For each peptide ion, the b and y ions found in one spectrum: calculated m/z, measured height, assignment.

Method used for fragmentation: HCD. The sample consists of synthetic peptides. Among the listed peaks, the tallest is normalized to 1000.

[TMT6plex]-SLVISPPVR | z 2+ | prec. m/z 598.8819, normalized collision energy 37
    175.119 (Intensität 1000) y1
    317.202 (Intensität 378) b1
    371.240 (Intensität 27) y3
    430.286 (Intensität 459) b2
    468.293 (Intensität 297) y4
    529.355 (Intensität 703) b3
    555.325 (Intensität 216) y5
    642.439 (Intensität 459) b4
    668.409 (Intensität 297) y6
    729.471 (Intensität 757) b5
    767.477 (Intensität 270) y7
    880.561 (Intensität 243) y8

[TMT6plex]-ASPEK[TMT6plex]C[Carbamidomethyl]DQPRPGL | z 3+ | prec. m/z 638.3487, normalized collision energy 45
    132.102 (Intensität 20) y1
    189.123 (Intensität 50) y2
    286.176 (Intensität 700) y3
    301.207 (Intensität 620) b1
    388.239 (Intensität 660) b2
    442.277 (Intensität 100) y4
    485.292 (Intensität 20) b3
    486.300 (Intensität 280) b5++
    539.330 (Intensität 420) y5
    566.315 (Intensität 70) b6++
    614.335 (Intensität 270) b4
    623.829 (Intensität 1000) b7++
    650.356 (Intensität 460) y9++
    667.389 (Intensität 870) y6
    687.858 (Intensität 220) b8++
    714.877 (Intensität 20) y10++
    736.384 (Intensität 50) b9++
    763.403 (Intensität 130) y11++
    782.416 (Intensität 80) y7
    806.919 (Intensität 80) y12++
    942.446 (Intensität 130) y8
    1246.650 (Intensität 20) b7
    1428.747 (Intensität 20) y10
    1525.799 (Intensität 30) y11

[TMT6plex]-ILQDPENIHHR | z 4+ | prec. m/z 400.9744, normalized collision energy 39
    175.119 (Intensität 300) y1
    225.122 (Intensität 60) y3++
    281.664 (Intensität 20) y4++
    301.491 (Intensität 30) y7+++
    312.178 (Intensität 280) y2
    338.686 (Intensität 40) y5++
    343.254 (Intensität 1000) b1
    403.207 (Intensität 50) y6++
    449.237 (Intensität 280) y3
    451.733 (Intensität 140) y7++
    456.338 (Intensität 490) b2
    562.321 (Intensität 80) y4
    584.397 (Intensität 70) b3
    676.364 (Intensität 160) y5
    699.424 (Intensität 30) b4
    805.406 (Intensität 110) y6
    902.459 (Intensität 10) y7

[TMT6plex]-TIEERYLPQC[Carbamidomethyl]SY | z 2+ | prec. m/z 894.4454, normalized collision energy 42
    182.081 (Intensität 232) y1
    269.113 (Intensität 322) y2
    331.218 (Intensität 804) b1
    429.144 (Intensität 250) y3
    444.302 (Intensität 661) b2
    557.202 (Intensität 36) y4
    567.821 (Intensität 54) b7++
    573.345 (Intensität 1000) b3
    616.348 (Intensität 71) b8++
    654.255 (Intensität 428) y5
    680.377 (Intensität 89) b9++
    702.387 (Intensität 714) b4
    760.392 (Intensität 36) b10++
    767.339 (Intensität 71) y6
    858.488 (Intensität 232) b5
    1021.552 (Intensität 89) b6
    1086.504 (Intensität 214) y8
    1215.546 (Intensität 303) y9
    1344.589 (Intensität 71) y10
    1457.673 (Intensität 89) y11

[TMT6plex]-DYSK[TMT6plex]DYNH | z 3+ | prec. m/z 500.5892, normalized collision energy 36
    156.077 (Intensität 480) y1
    270.120 (Intensität 50) y2
    345.197 (Intensität 100) b1
    433.183 (Intensität 20) y3
    476.779 (Intensität 100) b4++
    508.260 (Intensität 50) b2
    534.292 (Intensität 1000) b5++
    578.285 (Intensität 10) y7++
    595.292 (Intensität 50) b3
    615.824 (Intensität 170) b6++
    672.845 (Intensität 460) b7++

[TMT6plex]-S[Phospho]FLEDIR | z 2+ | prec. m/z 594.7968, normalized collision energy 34
    175.119 (Intensität 110) y1
    288.203 (Intensität 1000) y2
    397.169 (Intensität 40) b1
    403.230 (Intensität 30) y3
    657.321 (Intensität 20) b3
    786.364 (Intensität 20) b4
    792.425 (Intensität 20) y6
    901.391 (Intensität 130) b5